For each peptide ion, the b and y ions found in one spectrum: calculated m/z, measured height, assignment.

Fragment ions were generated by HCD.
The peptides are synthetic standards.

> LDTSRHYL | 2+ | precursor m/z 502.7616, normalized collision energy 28
132.102 230 y1
229.118 290 b2
295.165 360 y2
330.166 70 b3
355.683 240 b6^2+
388.706 679 y6^2+
432.224 70 y3
437.214 579 b7^2+
446.220 999 y7^2+
573.299 210 b5
588.325 80 y4
675.357 260 y5
710.358 959 b6
776.405 849 y6
873.421 160 b7
891.432 979 y7

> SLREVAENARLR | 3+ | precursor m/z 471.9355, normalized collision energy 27
175.119 310 y1
201.123 90 b2
258.174 60 y4^2+
288.203 100 y2
293.171 10 b5^2+
315.196 999 y5^2+
328.690 20 b6^2+
357.224 100 b3
379.717 60 y6^2+
393.211 20 b7^2+
415.236 170 y7^2+
464.770 360 y8^2+
485.751 20 b9^2+
486.267 110 b4
529.291 440 y9^2+
563.802 310 b10^2+
585.336 190 b5
620.344 200 b11^2+
656.373 280 b6
758.427 20 y6
785.415 440 b7
899.458 30 b8

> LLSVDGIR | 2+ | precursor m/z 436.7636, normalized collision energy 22
227.175 440 b2
314.207 50 b3
323.680 20 y6^2+
345.224 60 y3
380.222 30 y7^2+
460.251 110 y4
559.320 80 y5
646.352 999 y6
759.436 80 y7

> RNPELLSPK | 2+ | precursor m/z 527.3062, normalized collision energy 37
147.113 240 y1
244.166 999 y2
249.127 30 b4^2+
271.151 100 b2
305.669 30 b5^2+
331.198 250 y3
405.727 20 b7^2+
444.282 10 y4
497.247 300 b4
557.366 20 y5
610.331 480 b5
723.415 340 b6
783.461 170 y7
810.447 579 b7
897.504 10 y8

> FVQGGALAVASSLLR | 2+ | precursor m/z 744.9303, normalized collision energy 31
175.119 80 y1
247.144 180 b2
288.203 30 y2
375.203 130 b3
401.287 10 y3
432.224 60 b4
488.319 60 y4
560.283 80 b6
575.351 200 y5
621.862 80 y13^2+
646.388 509 y6
673.367 40 b7
744.404 120 b8
745.457 589 y7
816.494 789 y8
843.472 10 b9
929.578 539 y9
1000.615 220 y10
1057.636 330 y11
1114.658 999 y12
1242.716 410 y13